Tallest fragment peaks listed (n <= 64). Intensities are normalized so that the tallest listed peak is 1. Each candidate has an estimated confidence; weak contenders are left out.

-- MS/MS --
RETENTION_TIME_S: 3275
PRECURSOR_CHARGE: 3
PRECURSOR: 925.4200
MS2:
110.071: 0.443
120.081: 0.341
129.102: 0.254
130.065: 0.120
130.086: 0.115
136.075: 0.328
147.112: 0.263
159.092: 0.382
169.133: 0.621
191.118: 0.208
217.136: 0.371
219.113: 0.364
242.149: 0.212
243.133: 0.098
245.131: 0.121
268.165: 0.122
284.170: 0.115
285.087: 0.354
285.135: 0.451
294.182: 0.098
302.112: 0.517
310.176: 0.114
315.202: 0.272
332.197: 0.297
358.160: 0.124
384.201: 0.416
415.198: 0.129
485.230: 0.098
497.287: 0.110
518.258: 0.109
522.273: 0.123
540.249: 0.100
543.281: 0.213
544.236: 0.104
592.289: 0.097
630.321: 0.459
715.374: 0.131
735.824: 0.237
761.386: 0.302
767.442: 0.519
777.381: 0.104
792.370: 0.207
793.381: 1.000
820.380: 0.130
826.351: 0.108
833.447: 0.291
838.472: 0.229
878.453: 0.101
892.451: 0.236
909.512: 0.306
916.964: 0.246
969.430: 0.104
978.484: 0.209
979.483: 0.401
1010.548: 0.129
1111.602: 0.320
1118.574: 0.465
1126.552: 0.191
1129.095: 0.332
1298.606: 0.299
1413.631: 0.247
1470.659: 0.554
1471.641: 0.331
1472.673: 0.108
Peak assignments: 147.112 y1 +K; 284.170 y2 +H; 543.281 y5 +AST; 630.321 y6 +S; 793.381 y7 +Y; 892.451 y8 +V; 979.483 y9 +S; 1126.552 y10 +F; 1298.606 y12 +GD; 1413.631 y13 +N[Deamidated]; 1470.659 y14 +G; 735.824 y14++; 792.370 y15++ +I; 302.112 b2 +WD; 415.198 b3 +L; 544.236 b4 +E; 820.380 b6 +YL; 129.102 y1-H2O; 130.086 y1-NH3; 969.430 y18-NH3++; 242.149 int(LQ); 243.133 int(LE); 358.160 int(DLE); 110.071 immonium H; 120.081 immonium F; 136.075 immonium Y; 159.092 immonium W
Assignment: WDLEYLQENIGN[Deamidated]GDFSVYSASTHK
Assignment confidence: 99%
Chemical formula: C124H176N30O43
Error: -4.5 ppm
Share of listed intensity explained: 47%
Cleavages seen: 16 of 23
Order not fixed by the main ion series: W1-D2, Y5-L6, Q7-N9, G13-D14, A20-T22

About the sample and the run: Source organism: Homo sapiens. Proteolysis: trypsin. MS/MS fragmentation: HCD.